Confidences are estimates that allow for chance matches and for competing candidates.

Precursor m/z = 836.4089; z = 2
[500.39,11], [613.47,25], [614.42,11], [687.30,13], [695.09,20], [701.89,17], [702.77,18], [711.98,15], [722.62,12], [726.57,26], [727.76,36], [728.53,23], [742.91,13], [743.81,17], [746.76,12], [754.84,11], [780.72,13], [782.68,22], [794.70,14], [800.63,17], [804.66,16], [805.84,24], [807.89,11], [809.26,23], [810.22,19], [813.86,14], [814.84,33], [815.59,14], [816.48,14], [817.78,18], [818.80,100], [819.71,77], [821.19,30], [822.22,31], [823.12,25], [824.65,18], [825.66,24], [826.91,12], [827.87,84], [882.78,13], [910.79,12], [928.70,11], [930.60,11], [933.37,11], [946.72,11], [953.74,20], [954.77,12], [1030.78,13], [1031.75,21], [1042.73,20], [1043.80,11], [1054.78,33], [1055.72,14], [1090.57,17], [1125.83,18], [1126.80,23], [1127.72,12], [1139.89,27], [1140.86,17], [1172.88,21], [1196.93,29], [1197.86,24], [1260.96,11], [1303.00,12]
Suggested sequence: NDM(ox)VAATNILLEQSH
Assignment confidence: probable
Elemental formula: C69H114N20O26S | Precursor error: +5.9 ppm | Matched intensity: 30%
Fragment matches: [(500.39, "y4"), (613.47, "y5"), (614.42, "y5+i"), (726.57, "y6"), (815.59, "b8-H2O"), (816.48, "b8-NH3"), (827.87, "parent-H2O²⁺"), (928.70, "b9-H2O"), (946.72, "b9"), (953.74, "y8"), (954.77, "y8+i"), (1042.73, "b10-NH3"), (1043.80, "b10-NH3+i"), (1054.78, "y9"), (1055.72, "y9+i"), (1125.83, "y10"), (1172.88, "b11"), (1196.93, "y11"), (1197.86, "y11+i")]

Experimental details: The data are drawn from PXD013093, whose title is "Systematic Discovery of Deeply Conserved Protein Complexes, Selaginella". Organism: Selaginella moellendorffii. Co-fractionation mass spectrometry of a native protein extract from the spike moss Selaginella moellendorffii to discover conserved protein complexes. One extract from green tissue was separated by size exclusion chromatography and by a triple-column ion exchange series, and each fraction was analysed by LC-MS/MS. Sample conditions: run type: fraction series; material: green tissue; extract: native protein extract, size exclusion chromatography; fraction: SEC fraction 04. Protein digestion was performed with trypsin. The peptides were measured on Orbitrap Fusion Lumos. Low-resolution MS/MS; allow 0.5 m/z on fragment masses.